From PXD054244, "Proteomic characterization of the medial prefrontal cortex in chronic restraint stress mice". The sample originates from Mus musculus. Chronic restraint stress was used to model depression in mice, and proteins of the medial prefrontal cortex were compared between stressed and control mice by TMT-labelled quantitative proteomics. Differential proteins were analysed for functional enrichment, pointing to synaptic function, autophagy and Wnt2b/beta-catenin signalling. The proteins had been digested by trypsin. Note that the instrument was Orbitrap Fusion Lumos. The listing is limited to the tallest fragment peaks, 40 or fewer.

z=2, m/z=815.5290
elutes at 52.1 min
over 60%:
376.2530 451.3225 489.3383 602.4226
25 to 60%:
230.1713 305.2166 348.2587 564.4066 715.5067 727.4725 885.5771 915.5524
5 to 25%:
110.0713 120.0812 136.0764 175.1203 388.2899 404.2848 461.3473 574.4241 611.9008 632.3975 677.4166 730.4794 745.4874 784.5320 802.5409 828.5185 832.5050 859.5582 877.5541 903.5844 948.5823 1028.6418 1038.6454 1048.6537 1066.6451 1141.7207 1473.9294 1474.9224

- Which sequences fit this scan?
  [TMTpro]-ALLLSTYIK[TMTpro]
Estimated confidence: 0.99

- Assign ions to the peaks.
  m/z 451.3225: y1
m/z 564.4066: y2
m/z 727.4725: y3
m/z 828.5185: y4
m/z 915.5524: y5
m/z 1028.6418: y6
m/z 1141.7207: y7
m/z 376.2530: b1
m/z 489.3383: b2
m/z 602.4226: b3
m/z 715.5067: b4
m/z 802.5409: b5
m/z 903.5844: b6
m/z 1066.6451: b7
m/z 784.5320: b5-18
m/z 885.5771: b6-18
m/z 348.2587: a1
m/z 461.3473: a2
m/z 574.4241: a3
m/z 136.0764: imm(Y)
m/z 305.2166: intact tag

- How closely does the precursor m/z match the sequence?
  The computed m/z is 815.5254; the error is therefore +4.4 ppm.